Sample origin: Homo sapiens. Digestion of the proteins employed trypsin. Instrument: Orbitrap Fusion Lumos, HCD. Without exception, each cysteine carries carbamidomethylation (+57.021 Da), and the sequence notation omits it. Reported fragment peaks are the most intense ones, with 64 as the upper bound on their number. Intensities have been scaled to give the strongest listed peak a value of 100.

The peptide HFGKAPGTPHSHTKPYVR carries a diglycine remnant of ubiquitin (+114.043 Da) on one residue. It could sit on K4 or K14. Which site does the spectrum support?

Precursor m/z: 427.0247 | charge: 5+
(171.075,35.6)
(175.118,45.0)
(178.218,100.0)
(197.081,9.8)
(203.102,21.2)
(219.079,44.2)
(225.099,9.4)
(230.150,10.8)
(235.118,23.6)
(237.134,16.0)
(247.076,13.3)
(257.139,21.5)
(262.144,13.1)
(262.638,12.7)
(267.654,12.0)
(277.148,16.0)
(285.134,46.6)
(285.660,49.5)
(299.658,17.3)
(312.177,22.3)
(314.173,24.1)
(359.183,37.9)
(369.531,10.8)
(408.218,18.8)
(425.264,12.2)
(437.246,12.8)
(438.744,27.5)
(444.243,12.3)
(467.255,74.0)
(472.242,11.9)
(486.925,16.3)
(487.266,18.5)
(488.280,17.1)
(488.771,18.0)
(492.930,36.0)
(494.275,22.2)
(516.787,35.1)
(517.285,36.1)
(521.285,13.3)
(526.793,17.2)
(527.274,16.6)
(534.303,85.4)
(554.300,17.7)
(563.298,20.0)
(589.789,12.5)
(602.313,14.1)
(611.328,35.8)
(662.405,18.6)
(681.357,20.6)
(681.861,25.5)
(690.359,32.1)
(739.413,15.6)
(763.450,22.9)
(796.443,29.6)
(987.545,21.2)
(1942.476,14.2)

The peptide is HFGK(+114.04)APGTPHSHTKPYVR; the site is K4. The evidence from y13+++ at 492.930, y10++ at 611.328 and y12++ at 690.359 fits K4 and not K14.

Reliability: 0.99
Annotation: 175.118 [y1+], 437.246 [y3+], 534.303 [y4+], 267.654 [y4++], 662.405 [y5+], 763.450 [y6+], 987.545 [y8+], 494.275 [y8++], 611.328 [y10++], 690.359 [y12++], 492.930 [y13+++], 285.134 [b2+], 517.285 [y4-NH3+], 602.313 [y10-H2O++], 681.357 [y12-H2O++], 681.861 [y12-NH3++], 257.139 [a2+]